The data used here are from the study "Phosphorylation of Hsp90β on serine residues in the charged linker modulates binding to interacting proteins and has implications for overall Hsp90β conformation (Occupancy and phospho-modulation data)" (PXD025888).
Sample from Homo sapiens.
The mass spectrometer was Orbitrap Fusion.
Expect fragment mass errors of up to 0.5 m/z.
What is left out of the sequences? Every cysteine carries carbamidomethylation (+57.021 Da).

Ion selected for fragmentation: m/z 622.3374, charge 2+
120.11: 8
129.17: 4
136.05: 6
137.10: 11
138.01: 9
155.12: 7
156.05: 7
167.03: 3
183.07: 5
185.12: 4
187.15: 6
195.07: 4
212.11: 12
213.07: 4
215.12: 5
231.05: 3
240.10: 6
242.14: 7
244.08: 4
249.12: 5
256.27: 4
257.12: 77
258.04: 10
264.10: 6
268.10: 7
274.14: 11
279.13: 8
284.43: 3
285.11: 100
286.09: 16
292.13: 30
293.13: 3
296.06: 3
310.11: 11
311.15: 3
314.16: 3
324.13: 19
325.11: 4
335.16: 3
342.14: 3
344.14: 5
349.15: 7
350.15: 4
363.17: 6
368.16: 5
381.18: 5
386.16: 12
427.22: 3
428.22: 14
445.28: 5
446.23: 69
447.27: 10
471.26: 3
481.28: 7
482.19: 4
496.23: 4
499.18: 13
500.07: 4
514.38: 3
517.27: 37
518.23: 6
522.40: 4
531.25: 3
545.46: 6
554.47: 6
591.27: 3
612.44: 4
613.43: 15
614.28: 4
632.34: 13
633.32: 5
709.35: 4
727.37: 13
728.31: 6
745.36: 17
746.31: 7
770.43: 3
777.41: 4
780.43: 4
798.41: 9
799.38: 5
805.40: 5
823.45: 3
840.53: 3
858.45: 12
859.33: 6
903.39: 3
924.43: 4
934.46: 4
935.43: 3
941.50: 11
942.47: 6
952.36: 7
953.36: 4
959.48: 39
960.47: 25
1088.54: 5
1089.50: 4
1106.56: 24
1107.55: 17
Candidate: HFTILDAPGHK(+8)
ID confidence: confident
Intensity explained: 70%
Cleavages seen: 10 of 10
Neutral mass: 1242.660 Da
Assigned peaks: y1 155.12 | y2 292.13 | y3 349.15 | y4 446.23 | y5 517.27 | y6 632.34 | y7 745.36 | y8 858.45 | y9 959.48 | y10 1106.56 | b2 285.11 | b3 386.16 | b4 499.18 | b5 612.44 | b6 727.37 | b7 798.41 | b9 952.36 | y1-H2O 137.10 | y2-H2O 274.14 | y4-H2O 428.22 | y8-H2O 840.53 | y9-H2O 941.50 | y10-H2O 1088.54 | b3-H2O 368.16 | b4-H2O 481.28 | b6-H2O 709.35 | b7-H2O 780.43 | b9-H2O 934.46 | a2 257.12 | a7 770.43 | a9 924.43 | parent-H2O²⁺ 613.43 | immonium F 120.11 | y4 isotope 447.27 | b4 isotope 500.07 | y5 isotope 518.23 | y6 isotope 633.32 | y7 isotope 746.31 | b7 isotope 799.38 | y8 isotope 859.33 | b9 isotope 953.36 | y9 isotope 960.47 | y10 isotope 1107.55